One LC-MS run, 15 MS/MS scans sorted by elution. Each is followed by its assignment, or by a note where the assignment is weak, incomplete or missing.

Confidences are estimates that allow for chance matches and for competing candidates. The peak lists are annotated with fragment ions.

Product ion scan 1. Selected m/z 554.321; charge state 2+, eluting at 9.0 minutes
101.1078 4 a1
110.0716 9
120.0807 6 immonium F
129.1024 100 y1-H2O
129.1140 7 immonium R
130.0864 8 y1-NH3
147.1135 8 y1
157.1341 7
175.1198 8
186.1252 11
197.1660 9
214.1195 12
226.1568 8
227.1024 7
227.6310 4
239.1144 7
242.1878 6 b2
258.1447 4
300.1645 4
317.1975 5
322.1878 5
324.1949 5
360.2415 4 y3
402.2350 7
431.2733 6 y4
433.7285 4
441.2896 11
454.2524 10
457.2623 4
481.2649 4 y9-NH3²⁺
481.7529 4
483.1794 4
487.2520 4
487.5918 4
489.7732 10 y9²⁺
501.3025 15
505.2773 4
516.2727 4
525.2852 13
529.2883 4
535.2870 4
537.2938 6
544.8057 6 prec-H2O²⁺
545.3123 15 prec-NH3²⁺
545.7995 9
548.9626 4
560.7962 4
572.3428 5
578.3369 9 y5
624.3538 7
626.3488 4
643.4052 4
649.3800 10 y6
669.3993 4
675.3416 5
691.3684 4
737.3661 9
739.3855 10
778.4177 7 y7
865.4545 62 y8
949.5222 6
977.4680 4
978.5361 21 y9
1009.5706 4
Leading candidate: KISEAFAGRK selected as M+1 - near certain
Modified residues: none
Chemical formula: C49H83N15O14
Calculated monoisotopic mass: 1105.6244 Da
Measured neutral mass: 1106.627 Da (M+1 peak)

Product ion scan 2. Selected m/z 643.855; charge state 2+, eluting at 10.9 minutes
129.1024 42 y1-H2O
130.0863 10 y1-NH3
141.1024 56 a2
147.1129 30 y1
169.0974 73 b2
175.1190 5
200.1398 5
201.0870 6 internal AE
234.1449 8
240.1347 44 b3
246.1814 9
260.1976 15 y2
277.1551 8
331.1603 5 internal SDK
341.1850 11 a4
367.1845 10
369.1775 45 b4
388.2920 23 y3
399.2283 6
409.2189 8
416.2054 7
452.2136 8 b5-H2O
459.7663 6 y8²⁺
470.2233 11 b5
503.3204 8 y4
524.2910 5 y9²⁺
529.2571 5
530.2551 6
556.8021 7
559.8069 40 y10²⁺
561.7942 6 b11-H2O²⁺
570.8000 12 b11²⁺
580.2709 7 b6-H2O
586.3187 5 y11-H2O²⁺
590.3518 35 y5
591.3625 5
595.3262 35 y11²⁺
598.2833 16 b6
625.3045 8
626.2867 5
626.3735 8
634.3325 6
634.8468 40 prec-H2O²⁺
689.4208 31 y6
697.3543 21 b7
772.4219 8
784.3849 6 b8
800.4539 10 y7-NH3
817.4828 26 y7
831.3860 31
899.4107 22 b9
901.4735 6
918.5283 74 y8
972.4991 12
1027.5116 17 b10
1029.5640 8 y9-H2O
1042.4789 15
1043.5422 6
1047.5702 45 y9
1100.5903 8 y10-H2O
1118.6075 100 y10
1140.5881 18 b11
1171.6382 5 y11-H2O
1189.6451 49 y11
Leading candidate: PAAETQVSDKIK - near certain
Modified residues: none
Chemical formula: C55H95N15O20
Calculated monoisotopic mass: 1285.6878 Da
Measured neutral mass: 1285.695 Da

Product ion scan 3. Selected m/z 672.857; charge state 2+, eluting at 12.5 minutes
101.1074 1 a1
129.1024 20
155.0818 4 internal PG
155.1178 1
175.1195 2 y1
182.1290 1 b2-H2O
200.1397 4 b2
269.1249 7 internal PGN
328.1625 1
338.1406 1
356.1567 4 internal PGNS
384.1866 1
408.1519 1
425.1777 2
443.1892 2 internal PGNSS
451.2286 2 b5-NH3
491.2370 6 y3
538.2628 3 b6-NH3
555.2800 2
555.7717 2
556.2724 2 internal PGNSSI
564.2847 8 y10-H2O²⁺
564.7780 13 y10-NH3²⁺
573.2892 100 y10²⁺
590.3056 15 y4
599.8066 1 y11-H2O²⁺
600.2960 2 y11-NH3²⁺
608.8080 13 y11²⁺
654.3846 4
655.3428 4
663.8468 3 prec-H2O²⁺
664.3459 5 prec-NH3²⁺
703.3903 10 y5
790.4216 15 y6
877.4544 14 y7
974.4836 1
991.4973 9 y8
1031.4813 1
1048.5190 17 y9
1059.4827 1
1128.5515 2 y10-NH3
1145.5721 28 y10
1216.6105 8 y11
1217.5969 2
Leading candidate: KAPGNSSIVH[Oxidation]YR - likely
Measured neutral mass: 1343.699 Da

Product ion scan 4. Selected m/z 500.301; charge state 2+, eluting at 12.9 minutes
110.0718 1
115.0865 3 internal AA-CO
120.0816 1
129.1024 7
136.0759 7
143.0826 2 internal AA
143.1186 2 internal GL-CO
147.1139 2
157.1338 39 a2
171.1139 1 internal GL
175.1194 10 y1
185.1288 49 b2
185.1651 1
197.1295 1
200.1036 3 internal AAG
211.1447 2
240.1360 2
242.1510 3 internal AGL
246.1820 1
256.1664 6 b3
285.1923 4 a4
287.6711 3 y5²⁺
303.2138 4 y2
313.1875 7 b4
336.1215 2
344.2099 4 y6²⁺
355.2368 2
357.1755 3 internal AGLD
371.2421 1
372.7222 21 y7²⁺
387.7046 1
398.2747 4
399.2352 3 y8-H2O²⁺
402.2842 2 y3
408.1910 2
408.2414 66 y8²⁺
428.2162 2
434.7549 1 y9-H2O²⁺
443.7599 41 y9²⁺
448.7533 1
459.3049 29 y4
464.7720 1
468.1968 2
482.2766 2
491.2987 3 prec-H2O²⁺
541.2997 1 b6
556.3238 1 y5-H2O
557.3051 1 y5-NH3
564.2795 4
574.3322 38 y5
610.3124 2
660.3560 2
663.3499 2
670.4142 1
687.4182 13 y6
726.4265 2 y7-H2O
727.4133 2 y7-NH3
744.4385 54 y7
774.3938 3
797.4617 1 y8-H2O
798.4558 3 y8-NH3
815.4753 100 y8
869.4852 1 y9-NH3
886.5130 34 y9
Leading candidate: LAAGLDGVKR - near certain
Modified residues: none
Chemical formula: C43H78N14O13
Calculated monoisotopic mass: 998.5873 Da
Measured neutral mass: 998.587 Da
Cleavage: one end was not made by the enzyme

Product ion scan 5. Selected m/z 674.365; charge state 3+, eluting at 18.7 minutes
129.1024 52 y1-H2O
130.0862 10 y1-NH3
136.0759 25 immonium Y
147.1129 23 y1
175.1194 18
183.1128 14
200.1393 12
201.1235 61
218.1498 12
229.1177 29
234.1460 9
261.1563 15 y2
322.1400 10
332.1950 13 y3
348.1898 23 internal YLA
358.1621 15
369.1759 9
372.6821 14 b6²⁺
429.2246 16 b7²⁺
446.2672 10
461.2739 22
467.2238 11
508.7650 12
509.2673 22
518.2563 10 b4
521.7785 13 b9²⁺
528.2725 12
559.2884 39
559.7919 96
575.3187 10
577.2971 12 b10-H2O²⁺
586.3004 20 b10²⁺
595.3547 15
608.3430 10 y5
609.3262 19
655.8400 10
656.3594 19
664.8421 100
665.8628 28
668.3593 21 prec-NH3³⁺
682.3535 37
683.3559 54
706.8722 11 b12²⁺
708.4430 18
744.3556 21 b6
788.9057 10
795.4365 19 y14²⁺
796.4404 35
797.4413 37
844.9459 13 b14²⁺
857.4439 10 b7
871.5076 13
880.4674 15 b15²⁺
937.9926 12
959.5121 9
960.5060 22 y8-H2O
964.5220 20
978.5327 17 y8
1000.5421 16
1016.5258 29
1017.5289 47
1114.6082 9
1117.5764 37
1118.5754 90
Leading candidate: HRHSPEIGKELQYLANK selected as M+1 - near certain
Modified residues: none
Chemical formula: C89H142N28O26
Calculated monoisotopic mass: 2019.0650 Da
Measured neutral mass: 2020.073 Da (M+1 peak)

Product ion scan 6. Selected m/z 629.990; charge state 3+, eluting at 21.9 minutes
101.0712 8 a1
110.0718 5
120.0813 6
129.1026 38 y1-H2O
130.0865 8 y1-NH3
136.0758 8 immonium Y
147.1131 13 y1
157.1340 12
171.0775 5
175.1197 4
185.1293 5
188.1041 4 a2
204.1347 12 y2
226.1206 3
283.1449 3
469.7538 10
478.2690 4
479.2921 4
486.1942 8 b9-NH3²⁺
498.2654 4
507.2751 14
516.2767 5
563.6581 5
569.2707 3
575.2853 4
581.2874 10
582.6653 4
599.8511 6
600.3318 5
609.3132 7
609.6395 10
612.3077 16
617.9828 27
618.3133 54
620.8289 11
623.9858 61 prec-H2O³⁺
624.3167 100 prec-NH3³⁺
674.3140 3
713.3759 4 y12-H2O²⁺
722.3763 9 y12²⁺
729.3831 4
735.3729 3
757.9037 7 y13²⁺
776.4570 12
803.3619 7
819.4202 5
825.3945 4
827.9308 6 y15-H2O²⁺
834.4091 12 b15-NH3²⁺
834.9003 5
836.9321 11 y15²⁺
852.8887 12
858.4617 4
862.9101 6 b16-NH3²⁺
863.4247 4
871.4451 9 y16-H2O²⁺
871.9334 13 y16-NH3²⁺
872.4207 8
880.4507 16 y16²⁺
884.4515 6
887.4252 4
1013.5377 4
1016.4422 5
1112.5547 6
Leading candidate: QSGTAYKVDVQLLKDGK plus a calcium ion in place of two protons (+37.947 Da), site not determined - long shot
Measured neutral mass: 1886.948 Da

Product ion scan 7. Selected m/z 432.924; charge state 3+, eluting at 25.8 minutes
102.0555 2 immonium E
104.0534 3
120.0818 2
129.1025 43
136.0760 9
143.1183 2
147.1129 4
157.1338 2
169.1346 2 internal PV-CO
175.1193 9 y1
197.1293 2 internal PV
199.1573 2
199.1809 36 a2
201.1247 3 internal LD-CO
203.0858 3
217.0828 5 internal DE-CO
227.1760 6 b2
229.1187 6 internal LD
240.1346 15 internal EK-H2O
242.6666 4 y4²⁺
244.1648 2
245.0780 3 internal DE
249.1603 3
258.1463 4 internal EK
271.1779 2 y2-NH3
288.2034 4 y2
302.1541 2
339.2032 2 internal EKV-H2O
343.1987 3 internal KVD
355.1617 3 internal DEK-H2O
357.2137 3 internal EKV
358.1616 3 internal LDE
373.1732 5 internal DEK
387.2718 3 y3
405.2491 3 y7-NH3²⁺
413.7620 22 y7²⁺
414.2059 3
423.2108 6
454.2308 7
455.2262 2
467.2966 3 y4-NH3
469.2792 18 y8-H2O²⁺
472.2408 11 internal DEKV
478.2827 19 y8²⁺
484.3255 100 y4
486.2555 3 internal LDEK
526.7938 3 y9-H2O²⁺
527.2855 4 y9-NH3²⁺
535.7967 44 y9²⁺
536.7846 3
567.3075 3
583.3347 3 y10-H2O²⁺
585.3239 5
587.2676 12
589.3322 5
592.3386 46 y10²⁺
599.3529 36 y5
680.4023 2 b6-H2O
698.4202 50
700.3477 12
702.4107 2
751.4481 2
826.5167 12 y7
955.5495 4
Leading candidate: ILDEKVDPVIR - near certain
Modified residues: none
Chemical formula: C58H101N15O18
Calculated monoisotopic mass: 1295.7449 Da
Measured neutral mass: 1295.750 Da
Cleavage: one end was not made by the enzyme

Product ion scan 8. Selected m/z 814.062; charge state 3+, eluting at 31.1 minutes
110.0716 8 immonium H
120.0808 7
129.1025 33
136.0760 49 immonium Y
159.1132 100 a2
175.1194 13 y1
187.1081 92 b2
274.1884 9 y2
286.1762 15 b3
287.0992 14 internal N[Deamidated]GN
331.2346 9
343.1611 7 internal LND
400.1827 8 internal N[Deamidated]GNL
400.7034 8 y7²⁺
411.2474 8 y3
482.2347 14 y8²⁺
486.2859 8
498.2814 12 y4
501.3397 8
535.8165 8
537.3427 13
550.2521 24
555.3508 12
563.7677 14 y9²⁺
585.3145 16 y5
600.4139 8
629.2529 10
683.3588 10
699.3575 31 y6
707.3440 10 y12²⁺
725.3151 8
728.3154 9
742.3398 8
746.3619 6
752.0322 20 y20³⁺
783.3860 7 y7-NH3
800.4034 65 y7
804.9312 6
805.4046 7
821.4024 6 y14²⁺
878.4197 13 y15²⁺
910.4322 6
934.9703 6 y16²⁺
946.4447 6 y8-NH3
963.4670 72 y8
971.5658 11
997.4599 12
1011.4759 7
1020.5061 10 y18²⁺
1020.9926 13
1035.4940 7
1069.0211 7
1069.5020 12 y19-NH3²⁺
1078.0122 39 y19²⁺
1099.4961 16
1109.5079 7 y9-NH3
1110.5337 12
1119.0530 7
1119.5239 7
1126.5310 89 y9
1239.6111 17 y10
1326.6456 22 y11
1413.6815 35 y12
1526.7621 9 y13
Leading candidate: SVVN[Deamidated]GNLNDLSSIYYTNSSHVR - toss-up; else SVVNGN[Deamidated]LNDLSSIYYTNSSHVR - toss-up
Too few site-determining ions to place the modification firmly.
Measured neutral mass: 2439.164 Da

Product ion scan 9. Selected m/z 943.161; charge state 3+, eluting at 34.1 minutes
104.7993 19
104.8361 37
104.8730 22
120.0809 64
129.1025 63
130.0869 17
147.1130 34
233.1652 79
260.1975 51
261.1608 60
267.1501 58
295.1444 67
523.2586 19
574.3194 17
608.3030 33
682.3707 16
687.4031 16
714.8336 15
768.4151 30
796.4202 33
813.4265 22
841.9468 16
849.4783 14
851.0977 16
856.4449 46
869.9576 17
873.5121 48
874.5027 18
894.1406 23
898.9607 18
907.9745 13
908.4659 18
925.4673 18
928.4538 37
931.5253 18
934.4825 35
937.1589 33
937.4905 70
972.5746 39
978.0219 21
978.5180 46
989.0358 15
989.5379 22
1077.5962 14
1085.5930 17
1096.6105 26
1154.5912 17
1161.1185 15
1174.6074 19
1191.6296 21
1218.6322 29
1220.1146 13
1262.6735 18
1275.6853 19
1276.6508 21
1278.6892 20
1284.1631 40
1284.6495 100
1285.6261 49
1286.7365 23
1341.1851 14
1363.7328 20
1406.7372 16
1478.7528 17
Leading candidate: none found
Measured neutral mass: 2826.461 Da

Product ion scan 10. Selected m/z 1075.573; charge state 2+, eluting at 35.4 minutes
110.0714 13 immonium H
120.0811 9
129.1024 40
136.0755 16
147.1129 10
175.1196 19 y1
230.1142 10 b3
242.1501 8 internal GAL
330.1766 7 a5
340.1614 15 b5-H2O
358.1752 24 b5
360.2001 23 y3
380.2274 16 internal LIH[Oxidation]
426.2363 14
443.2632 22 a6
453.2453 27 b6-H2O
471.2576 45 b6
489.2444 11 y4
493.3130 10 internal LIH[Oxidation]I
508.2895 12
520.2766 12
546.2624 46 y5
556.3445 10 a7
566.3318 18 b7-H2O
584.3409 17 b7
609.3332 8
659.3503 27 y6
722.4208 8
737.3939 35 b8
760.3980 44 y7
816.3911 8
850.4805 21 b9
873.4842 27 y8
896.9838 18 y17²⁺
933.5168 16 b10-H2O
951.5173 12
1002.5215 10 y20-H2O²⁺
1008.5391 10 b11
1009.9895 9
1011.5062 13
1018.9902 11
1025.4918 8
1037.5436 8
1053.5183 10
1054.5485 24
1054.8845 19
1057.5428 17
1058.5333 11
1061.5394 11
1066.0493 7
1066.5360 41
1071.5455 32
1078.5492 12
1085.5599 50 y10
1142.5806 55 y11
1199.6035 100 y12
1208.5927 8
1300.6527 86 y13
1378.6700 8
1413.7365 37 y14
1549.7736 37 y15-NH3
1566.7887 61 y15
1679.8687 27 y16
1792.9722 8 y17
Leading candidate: GATGALIH[Oxidation]ITGGPDLTLGEANR - very likely
Modified residues: oxidation on H8
Chemical formula: C91H152N28O32
Calculated monoisotopic mass: 2149.1127 Da
Measured neutral mass: 2149.131 Da

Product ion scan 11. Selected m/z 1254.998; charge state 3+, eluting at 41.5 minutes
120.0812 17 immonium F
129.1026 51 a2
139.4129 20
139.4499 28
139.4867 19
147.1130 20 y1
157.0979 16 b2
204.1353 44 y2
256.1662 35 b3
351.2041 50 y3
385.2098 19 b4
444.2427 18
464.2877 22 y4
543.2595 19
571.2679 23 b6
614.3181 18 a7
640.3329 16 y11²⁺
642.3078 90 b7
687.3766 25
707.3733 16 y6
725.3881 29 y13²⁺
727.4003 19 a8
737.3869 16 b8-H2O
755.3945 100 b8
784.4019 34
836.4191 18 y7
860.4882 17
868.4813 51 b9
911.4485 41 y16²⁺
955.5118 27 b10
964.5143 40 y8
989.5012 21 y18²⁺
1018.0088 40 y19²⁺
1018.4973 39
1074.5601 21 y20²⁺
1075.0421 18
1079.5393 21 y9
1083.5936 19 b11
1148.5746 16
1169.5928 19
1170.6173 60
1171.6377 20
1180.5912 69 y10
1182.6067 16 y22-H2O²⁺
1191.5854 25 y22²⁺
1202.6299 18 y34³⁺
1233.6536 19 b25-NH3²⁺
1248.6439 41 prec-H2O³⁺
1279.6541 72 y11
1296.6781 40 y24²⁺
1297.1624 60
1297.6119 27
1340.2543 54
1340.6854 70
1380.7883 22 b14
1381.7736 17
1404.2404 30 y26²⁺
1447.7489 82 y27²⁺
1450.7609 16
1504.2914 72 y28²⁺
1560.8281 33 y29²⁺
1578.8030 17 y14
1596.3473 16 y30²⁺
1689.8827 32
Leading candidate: GVVEGEAIISKSPISFLGGVNEEGIVTDKENELFGK selected as M+1 - near certain
Modified residues: none
Chemical formula: C167H269N41O57
Calculated monoisotopic mass: 3760.9411 Da
Measured neutral mass: 3761.972 Da (M+1 peak)

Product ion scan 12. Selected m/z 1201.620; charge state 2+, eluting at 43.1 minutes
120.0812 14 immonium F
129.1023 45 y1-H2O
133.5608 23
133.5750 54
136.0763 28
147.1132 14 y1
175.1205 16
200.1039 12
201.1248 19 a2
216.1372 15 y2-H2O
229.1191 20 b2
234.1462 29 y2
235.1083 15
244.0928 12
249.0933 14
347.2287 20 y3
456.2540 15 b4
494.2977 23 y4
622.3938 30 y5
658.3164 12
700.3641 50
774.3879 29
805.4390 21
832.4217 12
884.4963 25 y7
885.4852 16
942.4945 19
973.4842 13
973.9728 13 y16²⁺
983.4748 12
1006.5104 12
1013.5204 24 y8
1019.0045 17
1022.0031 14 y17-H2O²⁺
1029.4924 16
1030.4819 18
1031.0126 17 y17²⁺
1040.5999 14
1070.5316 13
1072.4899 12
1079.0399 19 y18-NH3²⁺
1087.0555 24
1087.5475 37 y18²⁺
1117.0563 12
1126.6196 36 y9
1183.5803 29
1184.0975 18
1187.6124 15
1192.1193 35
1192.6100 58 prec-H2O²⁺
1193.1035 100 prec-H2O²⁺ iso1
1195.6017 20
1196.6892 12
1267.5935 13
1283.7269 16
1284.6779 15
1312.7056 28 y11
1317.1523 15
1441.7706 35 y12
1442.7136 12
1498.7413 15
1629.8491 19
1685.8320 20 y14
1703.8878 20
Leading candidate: EVLNNFN[Deamidated]EESVLEFDKFLSK - toss-up; else EVLNNFNEESVLEFDKFLSK selected as M+1 - long shot; else EVLN[Deamidated]NFNEESVLEFDKFLSK - long shot
The 1 Da shift has two readings: isotope or deamidation.
Measured neutral mass: 2401.225 Da

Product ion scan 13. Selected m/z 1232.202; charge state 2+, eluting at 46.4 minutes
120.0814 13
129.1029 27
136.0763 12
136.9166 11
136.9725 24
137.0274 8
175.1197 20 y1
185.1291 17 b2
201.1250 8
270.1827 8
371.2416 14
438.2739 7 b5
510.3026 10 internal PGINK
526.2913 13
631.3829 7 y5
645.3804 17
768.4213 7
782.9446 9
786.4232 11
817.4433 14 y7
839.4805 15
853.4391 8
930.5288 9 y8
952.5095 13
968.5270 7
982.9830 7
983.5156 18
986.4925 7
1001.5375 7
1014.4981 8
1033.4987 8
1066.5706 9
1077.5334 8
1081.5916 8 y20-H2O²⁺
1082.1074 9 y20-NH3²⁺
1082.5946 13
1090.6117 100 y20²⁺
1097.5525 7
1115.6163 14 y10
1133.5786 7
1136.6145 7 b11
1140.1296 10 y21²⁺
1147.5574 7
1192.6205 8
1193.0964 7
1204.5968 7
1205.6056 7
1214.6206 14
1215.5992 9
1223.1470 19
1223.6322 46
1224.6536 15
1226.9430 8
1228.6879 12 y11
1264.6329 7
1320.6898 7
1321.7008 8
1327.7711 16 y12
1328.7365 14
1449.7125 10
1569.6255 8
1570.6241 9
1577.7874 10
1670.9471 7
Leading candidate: ALVPGINKDDIVINAIGETLELR - very likely
Modified residues: none
Chemical formula: C109H187N29O35
Calculated monoisotopic mass: 2462.3744 Da
Measured neutral mass: 2462.389 Da
Cleavage: one end was not made by the enzyme

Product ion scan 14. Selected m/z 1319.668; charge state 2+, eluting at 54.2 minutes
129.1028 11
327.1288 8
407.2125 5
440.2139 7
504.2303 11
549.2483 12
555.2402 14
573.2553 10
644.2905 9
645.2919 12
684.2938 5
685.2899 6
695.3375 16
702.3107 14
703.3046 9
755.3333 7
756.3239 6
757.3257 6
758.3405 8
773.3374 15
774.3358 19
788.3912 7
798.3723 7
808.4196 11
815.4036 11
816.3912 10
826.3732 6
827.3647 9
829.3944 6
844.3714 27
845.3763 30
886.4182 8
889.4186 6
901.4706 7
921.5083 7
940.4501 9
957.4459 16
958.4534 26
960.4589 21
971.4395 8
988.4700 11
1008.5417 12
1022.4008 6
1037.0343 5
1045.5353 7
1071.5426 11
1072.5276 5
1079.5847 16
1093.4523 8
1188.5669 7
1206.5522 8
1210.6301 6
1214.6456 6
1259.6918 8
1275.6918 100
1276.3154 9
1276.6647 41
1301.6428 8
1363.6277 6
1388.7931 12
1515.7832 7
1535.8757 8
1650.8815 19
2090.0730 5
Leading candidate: no confident match
Measured neutral mass: 2637.321 Da

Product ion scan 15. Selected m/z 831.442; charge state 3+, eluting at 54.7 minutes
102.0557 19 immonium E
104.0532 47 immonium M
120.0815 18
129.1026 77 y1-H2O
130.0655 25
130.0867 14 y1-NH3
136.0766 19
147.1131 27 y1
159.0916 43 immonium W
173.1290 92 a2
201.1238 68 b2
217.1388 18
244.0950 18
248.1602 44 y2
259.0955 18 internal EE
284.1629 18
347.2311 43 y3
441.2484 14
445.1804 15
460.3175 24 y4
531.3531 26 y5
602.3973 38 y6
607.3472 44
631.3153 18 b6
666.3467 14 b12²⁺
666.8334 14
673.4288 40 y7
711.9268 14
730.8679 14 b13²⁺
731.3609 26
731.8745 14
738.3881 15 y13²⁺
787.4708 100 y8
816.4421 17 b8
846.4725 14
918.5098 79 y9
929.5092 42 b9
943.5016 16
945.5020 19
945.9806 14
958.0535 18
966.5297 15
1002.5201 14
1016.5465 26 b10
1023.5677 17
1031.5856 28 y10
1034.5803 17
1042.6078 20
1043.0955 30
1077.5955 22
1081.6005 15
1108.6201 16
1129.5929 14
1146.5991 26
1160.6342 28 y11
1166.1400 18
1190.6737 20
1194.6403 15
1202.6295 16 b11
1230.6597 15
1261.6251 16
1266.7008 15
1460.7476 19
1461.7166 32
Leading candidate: SLMGELKGISWEELMNAAAIVTK selected as M+1 - near certain
Modified residues: none
Chemical formula: C110H183N27O34S2
Calculated monoisotopic mass: 2490.2862 Da
Measured neutral mass: 2491.304 Da (M+1 peak)

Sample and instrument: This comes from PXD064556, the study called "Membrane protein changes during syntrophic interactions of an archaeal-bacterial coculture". Organisms in this study: Nitratidesulfovibrio vulgaris str. Hildenborough and Methanococcus maripaludis S2. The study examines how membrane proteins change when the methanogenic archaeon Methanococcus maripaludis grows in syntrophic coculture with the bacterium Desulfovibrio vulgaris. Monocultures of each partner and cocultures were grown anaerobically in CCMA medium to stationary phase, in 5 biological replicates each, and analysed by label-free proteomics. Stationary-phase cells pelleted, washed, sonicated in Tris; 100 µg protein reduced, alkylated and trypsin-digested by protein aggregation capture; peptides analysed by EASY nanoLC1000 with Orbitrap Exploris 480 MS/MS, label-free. Experimental condition: treatment: monoculture; material: whole cells; medium: CCMA medium, anaerobic, 37 °C; time: stationary phase. Cleaved with trypsin. Fragmentation: HCD; instrument: Orbitrap Exploris 480.